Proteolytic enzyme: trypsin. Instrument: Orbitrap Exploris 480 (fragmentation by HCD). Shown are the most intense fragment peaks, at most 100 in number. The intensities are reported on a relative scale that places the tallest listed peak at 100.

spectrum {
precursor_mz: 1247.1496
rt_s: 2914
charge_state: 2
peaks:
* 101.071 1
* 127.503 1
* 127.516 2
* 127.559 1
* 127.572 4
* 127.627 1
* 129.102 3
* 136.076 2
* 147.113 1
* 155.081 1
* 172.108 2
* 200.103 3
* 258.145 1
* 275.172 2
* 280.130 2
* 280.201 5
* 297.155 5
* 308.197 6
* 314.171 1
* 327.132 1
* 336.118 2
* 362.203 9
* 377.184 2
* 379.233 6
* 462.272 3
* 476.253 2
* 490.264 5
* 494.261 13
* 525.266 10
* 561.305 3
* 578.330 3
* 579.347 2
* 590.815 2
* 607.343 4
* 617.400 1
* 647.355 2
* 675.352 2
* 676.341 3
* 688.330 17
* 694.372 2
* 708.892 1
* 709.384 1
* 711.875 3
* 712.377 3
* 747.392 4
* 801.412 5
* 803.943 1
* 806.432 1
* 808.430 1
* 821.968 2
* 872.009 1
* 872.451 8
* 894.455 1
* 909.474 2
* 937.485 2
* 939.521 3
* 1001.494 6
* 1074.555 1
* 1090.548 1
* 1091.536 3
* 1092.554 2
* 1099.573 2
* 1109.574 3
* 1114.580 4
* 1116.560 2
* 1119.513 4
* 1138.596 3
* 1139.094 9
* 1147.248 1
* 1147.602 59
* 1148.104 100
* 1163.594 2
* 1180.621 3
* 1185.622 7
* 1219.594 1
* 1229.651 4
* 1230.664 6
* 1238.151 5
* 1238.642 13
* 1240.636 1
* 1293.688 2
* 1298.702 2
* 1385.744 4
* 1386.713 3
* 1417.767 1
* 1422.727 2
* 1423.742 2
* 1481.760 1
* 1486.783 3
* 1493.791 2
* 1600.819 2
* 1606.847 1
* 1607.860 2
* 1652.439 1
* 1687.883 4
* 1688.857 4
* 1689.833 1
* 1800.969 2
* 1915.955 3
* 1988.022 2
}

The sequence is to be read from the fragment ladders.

Precursor m/z = 1247.1496, charge = 2+, neutral mass = 2492.285 Da.

y ladder, read from the C-terminal end, beginning with water plus a proton (19.018):
y1 147.113: +128.095 = K
y2 275.172: +128.059 = Q
y3 362.203: +87.031 = S
y4 525.266: +163.063 = Y
y5 688.330: +163.064 = Y
y6 801.412: +113.082 = L/I
y7 872.451: +71.039 = A
y8 1001.494: +129.043 = E
y9 1114.580: +113.086 = L/I
y10 1185.622: +71.042 = A
y11 1298.702: +113.080 = L/I
y12 1385.744: +87.042 = S
y13 1486.783: +101.039 = T
y14 1600.819: +114.036 = N
y ion 1915.955: +315.136 = perhaps E + W (order unknown)
Beyond the last y ion, up to the whole peptide (MH+): 577.34 = residues not identified by this step

b-ion series, N-terminus onward, starting at 1.007 (a proton):
b2 200.103: +199.096 = perhaps A + Q (order unknown)
b3 297.155: +97.052 = P
b ion 578.330: +281.175 = residues not identified by this step
b ion 806.432: +228.102 = perhaps D + L/I, or E + V, or M + P, or N + N (order unknown)

Across the two ladders, b 806.432 to the complement of y 1600.819: 87.05 = S

These singly charged ions give only part of the sequence: [199.096 Da]P[281.175 Da][228.102 Da]SNTSLALEALYYSQK. Each L may be isoleucine.

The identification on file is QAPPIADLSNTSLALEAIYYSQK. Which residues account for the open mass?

199.096 Da is QA, whose residues add up to 199.096.
281.175 Da is PIA, whose residues add up to 281.174.
228.102 Da is DL, whose residues add up to 228.111.
The peptide's calculated mass is 2492.280 Da.

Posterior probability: 0.99
Identified fragments:
101.071  a1
129.102  y1-18
136.076  imm. Y
147.113  y1
172.108  a2
200.103  b2
258.145  y2-17
275.172  y2
280.130  b3-17
297.155  b3
308.197  int(PPI)
314.171  int(ALE)
327.132  int(YY)
362.203  y3
377.184  b4-17
379.233  int(APPI)
490.264  b5-17
494.261  int(PPIAD)
525.266  y4
561.305  b6-17
578.330  b6
607.343  int(PPIADL)
675.352  b7-18
688.330  y5
801.412  y6
806.432  b8
872.451  y7
1001.494  y8
1090.548  b11-18
1091.536  b11-17
1114.580  y9
1138.596  y21-18(2+)
1139.094  y21-17(2+)
1147.602  y21(2+)
1148.104  y21(2+) iso1
1185.622  y10
1238.151  precursor-18(2+)
1238.642  precursor-17(2+)
1298.702  y11
1385.744  y12
1486.783  y13
1600.819  y14
1915.955  y17